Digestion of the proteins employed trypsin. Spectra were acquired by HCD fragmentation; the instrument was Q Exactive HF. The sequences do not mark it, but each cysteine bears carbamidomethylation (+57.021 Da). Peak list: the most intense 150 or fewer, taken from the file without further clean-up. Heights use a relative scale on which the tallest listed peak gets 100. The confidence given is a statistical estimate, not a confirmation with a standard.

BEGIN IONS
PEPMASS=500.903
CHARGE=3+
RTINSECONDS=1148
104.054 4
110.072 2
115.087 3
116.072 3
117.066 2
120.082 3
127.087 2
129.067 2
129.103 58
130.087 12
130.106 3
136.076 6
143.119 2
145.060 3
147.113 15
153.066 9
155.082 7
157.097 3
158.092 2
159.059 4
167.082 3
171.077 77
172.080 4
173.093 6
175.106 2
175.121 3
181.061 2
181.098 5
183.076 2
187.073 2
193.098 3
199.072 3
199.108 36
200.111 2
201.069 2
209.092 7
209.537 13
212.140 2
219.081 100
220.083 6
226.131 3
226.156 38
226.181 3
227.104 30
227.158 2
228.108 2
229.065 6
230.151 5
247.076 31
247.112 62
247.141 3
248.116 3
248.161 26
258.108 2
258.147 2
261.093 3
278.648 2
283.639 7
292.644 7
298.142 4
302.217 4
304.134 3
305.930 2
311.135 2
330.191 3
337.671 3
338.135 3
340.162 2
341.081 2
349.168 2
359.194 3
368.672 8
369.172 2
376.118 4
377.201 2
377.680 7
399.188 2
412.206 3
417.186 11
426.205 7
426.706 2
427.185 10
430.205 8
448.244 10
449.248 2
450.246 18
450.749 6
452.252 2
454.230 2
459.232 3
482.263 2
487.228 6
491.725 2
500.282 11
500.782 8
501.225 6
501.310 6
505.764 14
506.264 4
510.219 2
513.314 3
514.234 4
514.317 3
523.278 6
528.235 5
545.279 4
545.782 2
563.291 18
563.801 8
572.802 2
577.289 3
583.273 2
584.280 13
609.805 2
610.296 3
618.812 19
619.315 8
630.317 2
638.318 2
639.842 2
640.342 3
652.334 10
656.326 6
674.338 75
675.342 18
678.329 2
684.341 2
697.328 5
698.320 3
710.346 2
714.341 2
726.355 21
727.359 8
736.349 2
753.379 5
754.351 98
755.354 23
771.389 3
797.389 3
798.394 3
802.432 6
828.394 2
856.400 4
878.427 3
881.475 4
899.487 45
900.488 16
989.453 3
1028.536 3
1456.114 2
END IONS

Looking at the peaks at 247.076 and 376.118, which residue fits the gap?
Peak-to-peak difference 129.042; matches glutamate (E), residue mass 129.043.

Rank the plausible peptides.
DMEPEPKPEAETK
Reliability: 99%
Could also be: none found

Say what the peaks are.
219.08: a2+, 674.34: y6+, 129.10: y1-H2O+, 899.49: y8+, 247.08: b2+, 248.16: y2+, 618.81: y11-H2O++, 675.34: y6+ isotope, 450.25: y8++, 563.29: y10++, 900.49: y8+ isotope, 147.11: y1+, 505.76: y9-H2O++, 130.09: y1-NH3+, 652.33: internal-PKPEAE, 427.19: internal-PEAE, 448.24: y4+, 619.32: y11-H2O++ isotope, 656.33: y6-H2O+, 802.43: y7+, 229.07: b2-H2O+, 450.75: y8++ isotope, 220.08: a2+ isotope, 230.15: y2-H2O+, 528.24: internal-PEAET, 104.05: immonium M, 506.26: y9-H2O++ isotope, 881.48: y8-H2O+, 376.12: b3+, 298.14: internal-PEA, 116.07: y2-NH3++, 359.19: y3-H2O+, 337.67: y6++, 130.11: y1-H2O+ isotope, 1028.54: y9+, 577.29: y5+, 377.20: y3+, 449.25: y4+ isotope, 452.25: internal-PEPK

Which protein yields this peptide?
Apolipoprotein E (APOE, A0A384BKM2, Ursus maritimus), residues 19 to 31.